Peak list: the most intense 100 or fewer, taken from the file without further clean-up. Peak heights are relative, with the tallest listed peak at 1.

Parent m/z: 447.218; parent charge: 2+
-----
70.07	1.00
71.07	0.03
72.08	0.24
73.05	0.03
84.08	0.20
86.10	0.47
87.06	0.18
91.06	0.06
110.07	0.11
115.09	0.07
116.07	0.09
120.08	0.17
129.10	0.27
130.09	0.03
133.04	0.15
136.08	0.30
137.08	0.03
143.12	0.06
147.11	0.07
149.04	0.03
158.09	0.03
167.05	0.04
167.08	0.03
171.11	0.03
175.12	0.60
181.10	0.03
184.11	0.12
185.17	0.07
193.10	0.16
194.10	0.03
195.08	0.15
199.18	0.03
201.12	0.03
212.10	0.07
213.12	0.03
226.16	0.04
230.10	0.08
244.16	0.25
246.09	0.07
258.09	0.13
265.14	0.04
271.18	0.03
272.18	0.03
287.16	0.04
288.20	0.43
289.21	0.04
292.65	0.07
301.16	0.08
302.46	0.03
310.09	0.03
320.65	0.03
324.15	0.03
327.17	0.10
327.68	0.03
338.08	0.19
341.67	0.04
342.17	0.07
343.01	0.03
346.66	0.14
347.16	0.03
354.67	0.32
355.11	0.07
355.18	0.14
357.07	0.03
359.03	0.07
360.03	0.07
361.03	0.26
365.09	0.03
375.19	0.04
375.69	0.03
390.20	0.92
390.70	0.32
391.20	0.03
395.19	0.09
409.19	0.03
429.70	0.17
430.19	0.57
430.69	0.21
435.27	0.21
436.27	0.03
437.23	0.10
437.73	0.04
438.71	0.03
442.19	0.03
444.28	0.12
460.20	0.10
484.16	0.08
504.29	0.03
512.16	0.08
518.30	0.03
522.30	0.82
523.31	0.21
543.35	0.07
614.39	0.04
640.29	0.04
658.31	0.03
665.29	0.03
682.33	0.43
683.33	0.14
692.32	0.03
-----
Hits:
1) NPC[Carbamidomethyl]SFIR, probability 0.99
Mods: carbamidomethylation on C3; Theoretical neutral mass: 892.4225 Da; Share of listed intensity explained: 53%; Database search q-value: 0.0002; Taxon: Nasonia vitripennis; Measured neutral mass: 892.421 Da; Order not fixed by the main ion series: none
Fragment annotation: 175.12: y1; 288.20: y2; 435.27: y3; 522.30: y4; 682.33: y5; 341.67: y5 2+; 390.20: y6 2+; 212.10: b2; 158.09: y1-NH3; 271.18: y2-NH3; 504.29: y4-H2O; 195.08: b2-NH3; 355.11: b3-NH3; 87.06: a1; 184.11: a2; 438.71: precursor-NH3 2+; 230.10: PC[Carbamidomethyl]-CO internal; 258.09: PC[Carbamidomethyl] internal; 70.07: Imm-P; 86.10: Imm-L/I; 120.08: Imm-F; 133.04: Imm-C(cam); 71.07: Imm-P iso1; 289.21: y2 iso1; 390.70: y6 2+ iso1; 391.20: y6 2+ iso2; 436.27: y3 iso1; 523.31: y4 iso1; 683.33: y5 iso1

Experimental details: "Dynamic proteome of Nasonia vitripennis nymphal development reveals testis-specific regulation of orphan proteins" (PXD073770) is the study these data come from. Material from Nasonia vitripennis was analysed. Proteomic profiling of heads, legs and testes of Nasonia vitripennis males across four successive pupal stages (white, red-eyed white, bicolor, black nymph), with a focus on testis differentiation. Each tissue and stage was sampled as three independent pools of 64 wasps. enzyme=trypsin. Instrument used: Q Exactive HF.